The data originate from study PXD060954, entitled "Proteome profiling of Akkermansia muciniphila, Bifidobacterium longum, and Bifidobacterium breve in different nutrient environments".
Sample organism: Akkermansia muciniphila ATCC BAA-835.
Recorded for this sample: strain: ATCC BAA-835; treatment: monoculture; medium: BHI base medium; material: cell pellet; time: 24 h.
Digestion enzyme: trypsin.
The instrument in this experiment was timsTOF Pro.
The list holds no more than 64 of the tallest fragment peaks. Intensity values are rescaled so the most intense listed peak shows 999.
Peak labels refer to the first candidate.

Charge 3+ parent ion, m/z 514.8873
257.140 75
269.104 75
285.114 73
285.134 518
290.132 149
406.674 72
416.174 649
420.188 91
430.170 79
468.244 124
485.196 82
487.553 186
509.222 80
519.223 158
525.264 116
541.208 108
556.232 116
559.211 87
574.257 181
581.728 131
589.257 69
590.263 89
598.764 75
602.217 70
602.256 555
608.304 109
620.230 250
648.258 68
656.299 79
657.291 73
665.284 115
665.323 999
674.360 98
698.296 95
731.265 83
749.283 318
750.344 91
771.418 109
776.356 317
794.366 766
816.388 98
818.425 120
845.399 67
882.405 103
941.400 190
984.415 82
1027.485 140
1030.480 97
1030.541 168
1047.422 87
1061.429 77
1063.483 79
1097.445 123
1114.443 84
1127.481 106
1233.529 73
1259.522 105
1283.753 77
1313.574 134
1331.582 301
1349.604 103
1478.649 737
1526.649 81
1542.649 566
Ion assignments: [(665.323, "y7"), (794.366, "y8"), (416.174, "b3"), (1542.649, "prec"), (602.256, "b4"), (285.134, "b2"), (749.283, "b5"), (776.356, "y8-H2O"), (1331.582, "y12-CH4SO"), (941.400, "y9"), (574.257, "a4"), (581.728, "b10^2"), (468.244, "y4"), (525.264, "y5"), (608.304, "y6"), (1127.481, "y10"), (698.296, "y12^2"), (1063.483, "y10-CH4SO"), (257.140, "a2"), (269.104, "internal HM"), (602.217, "internal HMWM[Oxidation]")]
Candidate sequences:
* FHMWM[Oxidation]EGT[Dehydrated]GSYAK: good
Modifications: oxidation on M5 and dehydration on T8
Chemical formula: C70H95N17O19S2
Mass error: -2.0 ppm
Explained intensity: 56%
Backbone bonds with an ion: 10 of 12
Neutral mass: 1541.640 Da
Order not shown by the fragments: Y11-K13